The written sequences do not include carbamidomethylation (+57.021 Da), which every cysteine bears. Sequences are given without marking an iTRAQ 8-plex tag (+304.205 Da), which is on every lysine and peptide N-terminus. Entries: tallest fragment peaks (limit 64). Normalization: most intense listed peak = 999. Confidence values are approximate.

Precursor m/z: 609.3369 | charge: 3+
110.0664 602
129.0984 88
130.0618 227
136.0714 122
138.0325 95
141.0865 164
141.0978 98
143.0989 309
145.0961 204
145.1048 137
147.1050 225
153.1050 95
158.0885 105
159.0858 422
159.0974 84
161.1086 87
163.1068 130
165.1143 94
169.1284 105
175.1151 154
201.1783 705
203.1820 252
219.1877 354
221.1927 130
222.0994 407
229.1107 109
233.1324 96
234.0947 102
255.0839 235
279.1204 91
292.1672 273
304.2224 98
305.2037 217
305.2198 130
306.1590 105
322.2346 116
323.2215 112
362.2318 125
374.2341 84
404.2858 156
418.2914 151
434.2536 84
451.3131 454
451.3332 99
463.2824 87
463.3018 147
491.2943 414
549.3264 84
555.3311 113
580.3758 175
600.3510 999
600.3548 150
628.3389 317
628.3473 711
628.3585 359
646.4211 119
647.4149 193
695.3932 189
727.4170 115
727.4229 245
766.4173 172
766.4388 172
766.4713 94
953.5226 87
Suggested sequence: WHVFWADEK, 99%
Theoretical neutral mass: 1824.9773 Da
Share of listed intensity explained: 18%
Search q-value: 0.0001
Fragment matches:
y1	451.3131
a1	463.3018
b1	491.2943
a2	600.3548
b2	628.3473
y3	695.3932
b3	727.4170
y4	766.4173

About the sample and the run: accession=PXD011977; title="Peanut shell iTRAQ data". The analysed material came from Arachis hypogaea. Recorded for this sample: run type: fraction series; material: shell; extract: high-pH reversed-phase peptide fraction; itraq channels: mixed treatment conditions. Digestion of the proteins employed trypsin. Mass spectrometer: TripleTOF 5600.